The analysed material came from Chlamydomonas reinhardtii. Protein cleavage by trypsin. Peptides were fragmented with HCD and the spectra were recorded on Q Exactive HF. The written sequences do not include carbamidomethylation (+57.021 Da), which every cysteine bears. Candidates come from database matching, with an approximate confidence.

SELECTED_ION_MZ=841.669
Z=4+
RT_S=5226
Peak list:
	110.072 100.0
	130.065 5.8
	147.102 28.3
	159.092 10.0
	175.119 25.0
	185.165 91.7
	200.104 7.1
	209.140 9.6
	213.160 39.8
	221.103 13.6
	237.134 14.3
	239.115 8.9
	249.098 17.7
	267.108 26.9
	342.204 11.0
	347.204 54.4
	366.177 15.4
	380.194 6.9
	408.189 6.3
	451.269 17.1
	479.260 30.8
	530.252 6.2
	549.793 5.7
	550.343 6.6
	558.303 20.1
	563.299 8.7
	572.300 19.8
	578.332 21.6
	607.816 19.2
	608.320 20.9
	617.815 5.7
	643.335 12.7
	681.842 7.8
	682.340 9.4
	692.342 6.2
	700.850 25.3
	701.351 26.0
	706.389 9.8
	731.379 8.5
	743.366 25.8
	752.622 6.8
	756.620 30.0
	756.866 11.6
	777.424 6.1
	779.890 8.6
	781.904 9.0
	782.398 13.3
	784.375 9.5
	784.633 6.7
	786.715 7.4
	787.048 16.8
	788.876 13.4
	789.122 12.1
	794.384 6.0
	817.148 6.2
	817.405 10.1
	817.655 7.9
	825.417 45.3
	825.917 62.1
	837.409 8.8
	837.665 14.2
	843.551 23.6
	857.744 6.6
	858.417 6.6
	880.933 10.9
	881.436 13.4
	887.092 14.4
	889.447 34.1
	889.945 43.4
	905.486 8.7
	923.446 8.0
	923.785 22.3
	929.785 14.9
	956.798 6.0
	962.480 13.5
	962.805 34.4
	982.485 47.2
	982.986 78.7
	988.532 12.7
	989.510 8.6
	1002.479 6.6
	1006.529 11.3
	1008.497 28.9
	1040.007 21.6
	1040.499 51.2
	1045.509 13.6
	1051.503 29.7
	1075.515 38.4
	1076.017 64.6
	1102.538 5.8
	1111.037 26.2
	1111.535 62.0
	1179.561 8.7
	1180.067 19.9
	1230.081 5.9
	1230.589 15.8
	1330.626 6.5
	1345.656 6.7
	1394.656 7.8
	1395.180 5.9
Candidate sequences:
* VIEHVQAQTHAADWQSTVQATYRPPSDATR, 99%
Molecular formula: C145H223N45O48
Calculated mass: 3362.6392 Da
Source protein: Uncharacterized protein (CHLRE_02g095149v5, A0A2K3E1X6)
Position in protein: 70-99
Fragment matches: 110.07: immonium H; 159.09: immonium W; 175.12: y1+; 185.17: a2+; 200.10: QA internal; 209.14: HV-CO internal; 213.16: b2+; 221.10: TH-H2O internal; 237.13: HV internal; 239.12: TH internal; 249.10: EH-H2O internal; 267.11: EH internal; 342.20: b3+; 347.20: y3+; 366.18: EHV internal; 380.19: IEH internal; 451.27: a4+; 479.26: b4+; 563.30: b10-H2O++; 572.30: b10++; 578.33: b5+; 607.82: b11++; 608.32: b11++ iso1; 617.82: y11++; 643.34: b12++; 681.84: y12++; 682.34: y12++ iso1; 692.34: b13-NH3++; 700.85: b13++; 701.35: b13++ iso1; 706.39: b6+; 731.38: y13++; 743.37: y7+; 777.42: b7+; 781.90: y14++; 786.72: y21+++; 787.05: y21+++ iso1; 825.42: y15++; 825.92: y15++ iso1; 837.41: prec-NH3++++; 837.67: prec-NH3++++ iso1; 880.93: y16-NH3++; 881.44: y16-NH3++ iso1; 889.45: y16++; 889.95: y16++ iso1; 905.49: b8+; 962.48: y26+++; 982.49: y17++; 982.99: y17++ iso1; 988.53: b9-H2O+; 989.51: b9-NH3+; 1006.53: b9+; 1040.01: y18++; 1045.51: y9-NH3+; 1075.52: y19++; 1076.02: y19++ iso1; 1102.54: y20-NH3++; 1111.04: y20++; 1111.54: y20++ iso1; 1179.56: y21++; 1180.07: y21++ iso1; 1230.08: y22++; 1230.59: y22++ iso1; 1345.66: y12-NH3+